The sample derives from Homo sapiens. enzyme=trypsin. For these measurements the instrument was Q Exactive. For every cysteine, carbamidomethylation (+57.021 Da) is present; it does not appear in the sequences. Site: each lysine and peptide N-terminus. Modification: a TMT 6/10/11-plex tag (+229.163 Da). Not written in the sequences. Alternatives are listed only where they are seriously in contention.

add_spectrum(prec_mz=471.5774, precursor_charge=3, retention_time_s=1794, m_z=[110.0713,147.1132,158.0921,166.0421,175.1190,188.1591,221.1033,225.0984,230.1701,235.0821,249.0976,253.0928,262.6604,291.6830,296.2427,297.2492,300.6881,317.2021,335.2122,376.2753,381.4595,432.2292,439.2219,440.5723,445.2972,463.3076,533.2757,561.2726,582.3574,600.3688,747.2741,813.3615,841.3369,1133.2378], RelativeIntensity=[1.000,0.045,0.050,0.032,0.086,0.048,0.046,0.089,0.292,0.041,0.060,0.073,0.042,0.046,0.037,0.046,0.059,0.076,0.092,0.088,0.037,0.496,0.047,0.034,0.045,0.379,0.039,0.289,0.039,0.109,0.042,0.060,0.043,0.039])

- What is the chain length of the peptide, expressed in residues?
  Number of residues: 8.

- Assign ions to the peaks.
  * 110.0713 = Imm-H
* 225.0984 = internal HS
* 230.1701 = intact tag
* 253.0928 = internal HD
* 291.6830 = y3-H2O++
* 300.6881 = y3++
* 317.2021 = b1
* 376.2753 = y1
* 432.2292 = b2
* 445.2972 = y2-H2O
* 463.3076 = y2
* 533.2757 = a3
* 561.2726 = b3
* 582.3574 = y3-H2O
* 600.3688 = y3
* 813.3615 = b5

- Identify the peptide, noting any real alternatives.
  SN(+0.98)EHDHSK - very high, 99%

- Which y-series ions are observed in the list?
  y1, y2 and y3.

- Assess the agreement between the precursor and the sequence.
  Theoretical m/z = 471.5772, thus error = +0.4 ppm.

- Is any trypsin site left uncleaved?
  No missed cleavages.